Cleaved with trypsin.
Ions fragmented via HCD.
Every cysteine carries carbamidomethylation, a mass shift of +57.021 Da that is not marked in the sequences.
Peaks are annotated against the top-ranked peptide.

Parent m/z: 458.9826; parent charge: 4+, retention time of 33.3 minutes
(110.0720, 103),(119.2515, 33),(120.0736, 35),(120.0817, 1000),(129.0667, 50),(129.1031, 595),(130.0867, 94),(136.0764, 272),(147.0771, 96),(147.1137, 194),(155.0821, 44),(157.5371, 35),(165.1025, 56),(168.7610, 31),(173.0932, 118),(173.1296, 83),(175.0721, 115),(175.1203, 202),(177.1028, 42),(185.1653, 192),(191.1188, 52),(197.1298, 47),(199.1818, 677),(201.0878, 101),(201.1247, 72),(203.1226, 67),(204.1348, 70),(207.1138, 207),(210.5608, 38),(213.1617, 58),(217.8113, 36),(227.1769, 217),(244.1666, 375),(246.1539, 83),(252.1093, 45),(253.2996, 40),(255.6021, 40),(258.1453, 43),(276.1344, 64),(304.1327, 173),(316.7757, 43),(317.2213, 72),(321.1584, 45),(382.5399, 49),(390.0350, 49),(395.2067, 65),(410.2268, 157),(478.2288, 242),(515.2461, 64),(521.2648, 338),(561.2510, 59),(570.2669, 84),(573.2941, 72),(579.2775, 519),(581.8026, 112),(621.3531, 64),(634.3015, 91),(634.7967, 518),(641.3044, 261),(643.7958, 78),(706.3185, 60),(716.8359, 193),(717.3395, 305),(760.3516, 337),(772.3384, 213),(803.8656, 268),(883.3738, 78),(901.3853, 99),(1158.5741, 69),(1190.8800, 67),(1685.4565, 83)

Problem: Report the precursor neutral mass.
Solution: 1831.901 Da, i.e. (m/z − 1.00728) × 4.

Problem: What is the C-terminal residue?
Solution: The residue is lysine (K).

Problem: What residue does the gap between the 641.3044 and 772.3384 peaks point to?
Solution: It works out to 131.0340, which fits methionine (M) (residue mass 131.0405).

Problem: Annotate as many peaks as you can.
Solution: imm. H 110.0720 | imm. F 120.0817 | internal GA 129.0667 | y1-H2O 129.1031 | y1-NH3 130.0867 | internal SS-CO 147.0771 | y1 147.1137 | internal LS-CO 173.1296 | internal SS 175.0721 | a2 199.1818 | internal LS 201.1247 | b2 227.1769 | internal HN 252.1093 | y2-H2O 258.1453 | internal FQ 276.1344 | y6++ 321.1584 | y13+++ 478.2288 | y9++ 515.2461 | y11-H2O++ 570.2669 | y11++ 579.2775 | y12-H2O++ 634.3015 | y12-NH3++ 634.7967 | y6 641.3044 | y13++ 716.8359 | y13++ isotope 717.3395 | y14++ 760.3516 | y7 772.3384 | y15++ 803.8656 | y8-H2O 883.3738 | y8 901.3853

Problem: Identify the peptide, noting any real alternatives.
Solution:
* ILSSFQGAKEMGGHNEK	0.99

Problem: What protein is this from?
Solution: Chondroitin sulfate synthase 3 (CHSY3, Q70JA7), residues 603 to 619.

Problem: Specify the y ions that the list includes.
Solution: y1, y6, y7, y8, y9, y11, y13, y14 and y15.